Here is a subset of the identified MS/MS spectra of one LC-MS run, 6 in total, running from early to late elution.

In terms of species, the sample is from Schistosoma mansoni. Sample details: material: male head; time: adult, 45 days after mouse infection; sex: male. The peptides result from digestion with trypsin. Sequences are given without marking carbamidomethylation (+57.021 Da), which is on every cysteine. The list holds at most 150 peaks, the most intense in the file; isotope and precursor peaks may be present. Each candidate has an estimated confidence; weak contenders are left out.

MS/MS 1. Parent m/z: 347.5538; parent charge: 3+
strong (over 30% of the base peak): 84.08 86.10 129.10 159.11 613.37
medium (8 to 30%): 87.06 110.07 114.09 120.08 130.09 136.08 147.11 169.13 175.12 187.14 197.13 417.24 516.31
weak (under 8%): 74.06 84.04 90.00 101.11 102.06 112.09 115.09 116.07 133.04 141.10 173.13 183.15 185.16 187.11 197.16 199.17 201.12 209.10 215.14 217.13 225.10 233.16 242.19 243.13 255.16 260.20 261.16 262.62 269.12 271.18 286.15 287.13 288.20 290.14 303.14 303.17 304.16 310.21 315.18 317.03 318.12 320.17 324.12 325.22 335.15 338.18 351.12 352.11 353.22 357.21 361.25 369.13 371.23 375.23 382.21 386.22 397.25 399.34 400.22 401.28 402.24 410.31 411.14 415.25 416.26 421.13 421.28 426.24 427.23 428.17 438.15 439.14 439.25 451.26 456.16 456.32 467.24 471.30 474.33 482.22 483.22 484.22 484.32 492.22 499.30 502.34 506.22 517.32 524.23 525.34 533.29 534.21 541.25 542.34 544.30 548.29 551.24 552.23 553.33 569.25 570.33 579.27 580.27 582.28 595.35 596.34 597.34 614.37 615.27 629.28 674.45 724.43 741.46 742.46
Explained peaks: y1 +R 175.12, y2 +E 304.16, y3 +I 417.24, y4 +V 516.31, y5 +P 613.37, y6 +K 741.46, y6^2 371.23, b2 +SV 187.11, b5 +IKP 525.34, y2-18 286.15, y2-17 287.13, y3-17 400.22, y5-18 595.35, y5-17 596.34, y6-17 724.43, a2 159.11, int. PV-28 169.13, int. PV 197.13, int. IE-28 215.14, int. IK 242.19, int. IE 243.13, int. PVI 310.21, int. KPV 325.22, imm(E-18) 84.04, imm(K-17) 84.08, imm(L/I) 86.10, imm(K) 101.11, imm(E) 102.06, imm(R-17) 112.09, y4 M+1 517.32, y5-17 M+1 597.34, y5 M+1 614.37, y6 M+1 742.46
Possible peptides:
  SVIKPVIER | 0.99
Modified residues: none
Calculated monoisotopic mass: 1039.6390 Da
Matched intensity: 54%
Source protein: Phosphatidylinositol-4,5-bisphosphate 4-phosphatase (A0A3Q0KD87)
Protein positions: 17-25
Residues whose order the peaks leave open: S1-V2

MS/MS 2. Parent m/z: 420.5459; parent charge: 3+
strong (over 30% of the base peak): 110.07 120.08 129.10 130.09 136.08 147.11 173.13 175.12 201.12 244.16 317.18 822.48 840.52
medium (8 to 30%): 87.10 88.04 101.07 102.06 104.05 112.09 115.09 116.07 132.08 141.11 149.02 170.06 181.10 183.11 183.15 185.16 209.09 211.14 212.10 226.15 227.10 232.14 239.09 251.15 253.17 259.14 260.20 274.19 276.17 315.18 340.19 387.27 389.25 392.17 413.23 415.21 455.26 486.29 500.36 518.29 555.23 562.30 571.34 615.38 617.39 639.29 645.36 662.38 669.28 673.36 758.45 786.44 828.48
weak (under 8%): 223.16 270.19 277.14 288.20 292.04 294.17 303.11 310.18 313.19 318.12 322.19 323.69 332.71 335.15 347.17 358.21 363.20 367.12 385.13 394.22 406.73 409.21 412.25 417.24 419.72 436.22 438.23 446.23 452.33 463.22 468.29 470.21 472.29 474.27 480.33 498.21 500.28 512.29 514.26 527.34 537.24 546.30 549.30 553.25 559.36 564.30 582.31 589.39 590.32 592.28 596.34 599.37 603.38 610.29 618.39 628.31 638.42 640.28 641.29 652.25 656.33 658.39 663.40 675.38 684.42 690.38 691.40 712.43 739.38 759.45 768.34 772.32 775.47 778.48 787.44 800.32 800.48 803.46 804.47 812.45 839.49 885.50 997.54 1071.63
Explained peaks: y1 +K 147.11, y2 +I 260.20, y5 +GNM 562.30, y6 +I 675.38, y7 +H 812.45, y7^2 406.73, b2 +TV 201.12, y1-18 129.10, y1-17 130.09, b2-18 183.11, a2 173.13, imm(M) 104.05, imm(H) 110.07
Possible peptides:
  TVCSHIGNMIK | 0.99
Modified residues: only the fixed ones
Calculated monoisotopic mass: 1258.6162 Da
Matched intensity: 24%
Source protein: Large ribosomal subunit protein uL6 (G4VG38)
Protein positions: 69-79
Residues whose order the peaks leave open: T1-V2, C3-S4, G7-M9

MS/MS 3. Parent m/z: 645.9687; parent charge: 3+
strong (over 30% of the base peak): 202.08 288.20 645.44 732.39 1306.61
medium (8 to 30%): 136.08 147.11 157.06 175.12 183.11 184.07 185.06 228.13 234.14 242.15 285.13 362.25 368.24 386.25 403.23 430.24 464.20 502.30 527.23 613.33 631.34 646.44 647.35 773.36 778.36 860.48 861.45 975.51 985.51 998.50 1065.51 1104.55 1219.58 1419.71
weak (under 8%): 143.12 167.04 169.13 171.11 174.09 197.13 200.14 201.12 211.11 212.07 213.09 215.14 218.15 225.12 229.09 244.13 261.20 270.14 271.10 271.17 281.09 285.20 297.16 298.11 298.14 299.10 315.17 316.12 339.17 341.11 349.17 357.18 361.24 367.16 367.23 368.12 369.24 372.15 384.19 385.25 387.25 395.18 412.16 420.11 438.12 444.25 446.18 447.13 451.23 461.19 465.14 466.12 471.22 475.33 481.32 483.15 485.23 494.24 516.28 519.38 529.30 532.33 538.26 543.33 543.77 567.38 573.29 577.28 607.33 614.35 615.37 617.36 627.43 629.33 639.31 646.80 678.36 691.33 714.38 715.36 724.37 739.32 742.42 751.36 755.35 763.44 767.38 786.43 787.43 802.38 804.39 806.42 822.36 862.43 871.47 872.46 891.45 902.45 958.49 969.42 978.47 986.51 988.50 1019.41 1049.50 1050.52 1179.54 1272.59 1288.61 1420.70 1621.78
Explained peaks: y1 +R 175.12, y2 +L 288.20, y3 +D 403.23, y4 +V 502.30, y5 +E 631.34, y6 +T 732.39, y7 +K 860.48, y8 +D 975.51, y9 +E 1104.55, y10 +D 1219.58, y11 +S 1306.61, y13^2 +NL 767.38, b2 +SN 202.08, b3 +N 316.12, y2-17 271.17, y5-18 613.33, y6-18 714.38, y6-17 715.36, y8-17 958.49, y9-18^2 543.77, y11-18 1288.61, y14-17^2 802.38, b2-18 184.07, b2-17 185.06, b3-18 298.11, b3-17 299.10, a2 174.09, int. LS-18 183.11, int. NL-28 200.14, int. LS 201.12, int. NL 228.13, int. NN 229.09, int. DK 244.13, int. SNL-18 297.16, int. SNL 315.17
Possible peptides:
  SNNSNLSDEDKTEVDLR | 0.99
Modified residues: none
Calculated monoisotopic mass: 1934.8817 Da
Matched intensity: 41%
Residues whose order the peaks leave open: S1-N2, N5-L6
Likely co-fragmented peptide: LQNEQAIATM(ox)R (2+, m/z 645.83): b2 242.15, b4 485.23, y4 494.24, y6 678.36, y7 806.42, y9 1049.50

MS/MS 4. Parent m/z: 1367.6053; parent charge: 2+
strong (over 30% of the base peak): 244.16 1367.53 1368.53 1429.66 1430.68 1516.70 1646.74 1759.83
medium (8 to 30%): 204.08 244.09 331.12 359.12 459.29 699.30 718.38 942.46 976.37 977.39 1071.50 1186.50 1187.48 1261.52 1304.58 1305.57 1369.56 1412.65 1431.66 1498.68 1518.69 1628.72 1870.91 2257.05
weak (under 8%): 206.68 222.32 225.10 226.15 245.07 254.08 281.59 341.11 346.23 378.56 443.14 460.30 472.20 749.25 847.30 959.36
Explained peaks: y2 +PK 244.16, y4 +SK 459.29, y7 +SGD 718.38, y9 +SH 942.46, y10 +E 1071.50, y13 +PNF 1429.66, y14 +S 1516.70, b7 749.25, b9 +NL 976.37, y2-18 226.15, y13-17 1412.65, y14-18 1498.68, y15-17 1628.72, b4-18 359.12, b9-17 959.36, int. SH 225.10, int. QD 244.09, int. DE 245.07, int. SQD 331.12, int. DENL 472.20, y4 M+1 460.30, y13 M+1 1430.68
Possible peptides:
  DSSSQDENLLESPNFESHSGDSKPK | 0.90
Modified residues: none
Calculated monoisotopic mass: 2733.2002 Da
Matched intensity: 50%
Source protein: NADH dehydrogenase [ubiquinone] iron-sulfur protein 3, mitochondrial (A0A3Q0KJ51)
Protein positions: 238-262
Residues whose order the peaks leave open: D1-E7, N8-L9, L10-E11, P13-F15, S17-H18, S19-D21, S22-K23, P24-K25

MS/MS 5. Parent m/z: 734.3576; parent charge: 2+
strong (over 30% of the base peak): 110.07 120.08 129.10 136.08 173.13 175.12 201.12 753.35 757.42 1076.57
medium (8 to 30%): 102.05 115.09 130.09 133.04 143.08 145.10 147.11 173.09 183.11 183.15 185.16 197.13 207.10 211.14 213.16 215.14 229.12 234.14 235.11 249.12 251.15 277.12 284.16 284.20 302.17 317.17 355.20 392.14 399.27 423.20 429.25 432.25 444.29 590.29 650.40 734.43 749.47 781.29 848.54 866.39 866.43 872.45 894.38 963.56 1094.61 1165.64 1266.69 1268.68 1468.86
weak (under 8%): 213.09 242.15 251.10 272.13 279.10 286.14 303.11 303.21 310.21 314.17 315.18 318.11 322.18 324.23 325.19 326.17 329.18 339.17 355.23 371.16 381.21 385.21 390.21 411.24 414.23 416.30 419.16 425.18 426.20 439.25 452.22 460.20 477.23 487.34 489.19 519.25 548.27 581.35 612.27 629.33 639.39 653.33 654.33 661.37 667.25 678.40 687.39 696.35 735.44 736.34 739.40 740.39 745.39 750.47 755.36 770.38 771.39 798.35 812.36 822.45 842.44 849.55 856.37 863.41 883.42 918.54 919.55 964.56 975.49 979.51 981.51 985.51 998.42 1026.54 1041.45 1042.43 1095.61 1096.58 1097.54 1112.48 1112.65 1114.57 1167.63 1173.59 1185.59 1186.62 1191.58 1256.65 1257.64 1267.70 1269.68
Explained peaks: y1 +R 175.12, y3 +TN 390.21, y4 +E 519.25, y5 +A 590.29, y6 +Y 753.35, y7 +I 866.43, y8 +L 979.51, y9 +P 1076.57, y10 +D 1191.58, b2 +FE 277.12, b3 +D 392.14, b4 +P 489.19, y10-18 1173.59, a2 249.12, int. PLI 324.23, int. DPL 326.17, int. DPLI 439.25, int. IYAE 477.23, imm(F) 120.08, imm(Y) 136.08
Possible peptides:
  FEDPLIYAETNR | 0.99
Modified residues: none
Calculated monoisotopic mass: 1466.7042 Da
Matched intensity: 25%
Source protein: Translation initiation factor eIF2B subunit gamma (A0A3Q0KV47)
Protein positions: 280-291
Residues whose order the peaks leave open: F1-E2, T10-N11

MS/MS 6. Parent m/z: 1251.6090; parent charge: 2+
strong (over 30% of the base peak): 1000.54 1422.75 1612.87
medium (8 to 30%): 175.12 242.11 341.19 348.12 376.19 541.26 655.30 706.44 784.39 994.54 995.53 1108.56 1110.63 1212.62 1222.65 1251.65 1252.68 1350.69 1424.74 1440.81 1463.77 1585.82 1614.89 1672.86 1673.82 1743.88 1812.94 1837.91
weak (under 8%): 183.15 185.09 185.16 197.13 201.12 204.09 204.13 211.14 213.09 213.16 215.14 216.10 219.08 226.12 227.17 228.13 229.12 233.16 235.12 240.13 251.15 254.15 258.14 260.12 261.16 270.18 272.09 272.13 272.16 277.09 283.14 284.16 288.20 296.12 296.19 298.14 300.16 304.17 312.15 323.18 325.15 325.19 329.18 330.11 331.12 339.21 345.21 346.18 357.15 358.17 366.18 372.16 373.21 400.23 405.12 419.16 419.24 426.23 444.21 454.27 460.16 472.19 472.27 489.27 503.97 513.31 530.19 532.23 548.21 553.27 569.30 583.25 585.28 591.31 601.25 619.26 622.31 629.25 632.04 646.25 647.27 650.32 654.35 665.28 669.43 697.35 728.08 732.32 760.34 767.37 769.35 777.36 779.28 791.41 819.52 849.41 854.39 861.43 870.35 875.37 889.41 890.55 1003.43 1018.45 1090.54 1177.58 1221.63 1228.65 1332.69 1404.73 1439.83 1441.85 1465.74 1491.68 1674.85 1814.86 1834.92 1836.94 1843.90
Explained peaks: y2 +GK 204.13, y3 +H 341.19, y4 +I 454.27, y5 +D 569.30, y6 +Q 697.35, y7 +S 784.39, y9 +PI 994.54, y10 +N 1108.56, y11 +I 1221.63, y12 +E 1350.69, y13 +L 1463.77, y16 +CTL 1837.91, b2 +LF 261.16, b3 +D 376.19, b6 +SSD 665.28, y3-18 323.18, y7-17 767.37, y12-18 1332.69, b3-18 358.17, b5-18 532.23, b6-18 647.27, b13-17 1491.68, a2 233.16, int. INP 325.19, int. SQD 331.12, int. DIH 366.18, int. DSSD 405.12, int. ISQD 444.21, int. PISQD 541.26, int. PISQDI 654.35
Possible peptides:
  LFDSSDCTLLEINPISQDIHGK | 0.99
Modified residues: only the fixed ones
Calculated monoisotopic mass: 2501.2108 Da
Matched intensity: 25%
Source protein: Succinate--CoA ligase [ADP-forming] subunit beta, mitochondrial (A0A3Q0KS94)
Protein positions: 228-249
Residues whose order the peaks leave open: L1-F2, S4-D6, C7-L9, P14-I15, G21-K22